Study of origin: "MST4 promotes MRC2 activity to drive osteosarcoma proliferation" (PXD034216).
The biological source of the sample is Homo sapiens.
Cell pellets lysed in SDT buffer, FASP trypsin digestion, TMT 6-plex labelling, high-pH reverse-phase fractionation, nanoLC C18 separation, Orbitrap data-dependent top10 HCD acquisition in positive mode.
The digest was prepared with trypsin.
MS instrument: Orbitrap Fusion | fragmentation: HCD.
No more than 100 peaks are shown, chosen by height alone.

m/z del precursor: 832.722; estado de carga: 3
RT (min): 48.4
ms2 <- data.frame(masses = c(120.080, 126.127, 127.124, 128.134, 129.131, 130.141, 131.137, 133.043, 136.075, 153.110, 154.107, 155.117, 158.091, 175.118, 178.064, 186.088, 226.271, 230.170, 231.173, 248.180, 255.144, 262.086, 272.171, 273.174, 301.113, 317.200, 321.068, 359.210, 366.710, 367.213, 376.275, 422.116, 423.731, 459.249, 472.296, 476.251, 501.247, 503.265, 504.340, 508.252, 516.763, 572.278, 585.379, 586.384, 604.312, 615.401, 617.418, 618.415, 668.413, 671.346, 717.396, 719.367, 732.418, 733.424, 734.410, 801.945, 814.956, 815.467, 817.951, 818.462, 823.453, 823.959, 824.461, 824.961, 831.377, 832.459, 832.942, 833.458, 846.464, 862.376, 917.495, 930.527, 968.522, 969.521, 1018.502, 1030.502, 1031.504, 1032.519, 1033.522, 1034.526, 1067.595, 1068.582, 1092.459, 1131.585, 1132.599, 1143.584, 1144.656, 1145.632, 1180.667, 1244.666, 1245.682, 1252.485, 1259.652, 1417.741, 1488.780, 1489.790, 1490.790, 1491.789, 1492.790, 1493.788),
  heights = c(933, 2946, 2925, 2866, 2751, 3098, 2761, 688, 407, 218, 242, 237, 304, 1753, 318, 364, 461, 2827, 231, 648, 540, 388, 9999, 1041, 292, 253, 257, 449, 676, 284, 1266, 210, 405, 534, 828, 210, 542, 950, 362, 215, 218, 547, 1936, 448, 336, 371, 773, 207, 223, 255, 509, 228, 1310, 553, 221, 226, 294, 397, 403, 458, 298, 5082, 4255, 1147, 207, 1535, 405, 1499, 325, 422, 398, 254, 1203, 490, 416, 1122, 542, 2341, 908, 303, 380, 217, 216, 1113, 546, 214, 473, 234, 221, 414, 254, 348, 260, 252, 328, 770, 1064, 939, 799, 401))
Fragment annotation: 175.118 [y1], 272.171 [y2], 572.278 [y6], 671.346 [y7], 1092.459 [y10], 1252.485 [y11], 359.210 [b1], 472.296 [b2], 585.379 [b3], 732.418 [b4], 846.464 [b5], 917.495 [b6], 1032.519 [b7], 1131.585 [b8], 1244.666 [b9], 158.091 [y1-17], 255.144 [y2-17], 668.413 [b4-64], 968.522 [b7-64], 1067.595 [b8-64], 818.462 [a5], 186.088 [int GAG], 301.113 [int NAD], 422.116 [int C(+57.02)C(+57.02)T], 133.043 [imm(C(cam))], 230.170 [whole tag], 126.127 [tag reporter], 127.124 [tag reporter], 128.134 [tag reporter], 129.131 [tag reporter], 130.141 [tag reporter], 131.137 [tag reporter], 231.173 [whole tag M+1], 273.174 [y2 M+1], 586.384 [b3 M+1], 733.424 [b4 M+1], 969.521 [b7-64 M+1], 1033.522 [b7 M+1], 1034.526 [b7 M+2]
Potential peptides: {"(+229.16)-ELLM(+15.99)NADVIC(+57.02)C(+57.02)TC(+57.02)VGAGDPR": "firm, 99%"}
Theoretical neutral mass: 2495.1480 Da
From protein: Regulator of nonsense transcripts 1 (UPF1, Q92900)
Neutral mass: 2495.144 Da
Order not shown by the fragments: C11-C13, G15-D18